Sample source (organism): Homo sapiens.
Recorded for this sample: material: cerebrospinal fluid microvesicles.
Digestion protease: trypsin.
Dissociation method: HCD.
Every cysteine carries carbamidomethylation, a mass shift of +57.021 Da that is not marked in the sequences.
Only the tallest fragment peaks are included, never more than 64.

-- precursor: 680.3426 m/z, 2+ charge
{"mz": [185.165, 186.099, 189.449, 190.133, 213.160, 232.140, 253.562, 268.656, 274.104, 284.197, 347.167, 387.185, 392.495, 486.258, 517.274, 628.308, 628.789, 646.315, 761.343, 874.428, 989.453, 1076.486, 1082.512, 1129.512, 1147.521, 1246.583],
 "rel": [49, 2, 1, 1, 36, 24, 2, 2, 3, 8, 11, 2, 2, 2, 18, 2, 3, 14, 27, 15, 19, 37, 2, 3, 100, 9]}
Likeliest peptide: LVASDLDEGLN[Deamidated]GR
Probability correct: 99%
Chemical formula: C56H94N16O23 | Monoisotopic mass: 1358.6678 Da | Share of listed intensity explained: 96% | Observed mass: 1358.671 Da | Order taken from the database: G9-L10, G12-R13
Ions assigned: {"232.140": "y2", "347.167": "y3", "517.274": "y5", "646.315": "y6", "761.343": "y7", "874.428": "y8", "989.453": "y9", "1076.486": "y10", "1147.521": "y11", "1246.583": "y12", "213.160": "b2", "284.197": "b3", "486.258": "b5", "628.308": "y6-H2O", "1129.512": "y11-H2O", "185.165": "a2", "274.104": "internal ASD", "387.185": "internal ASDL"}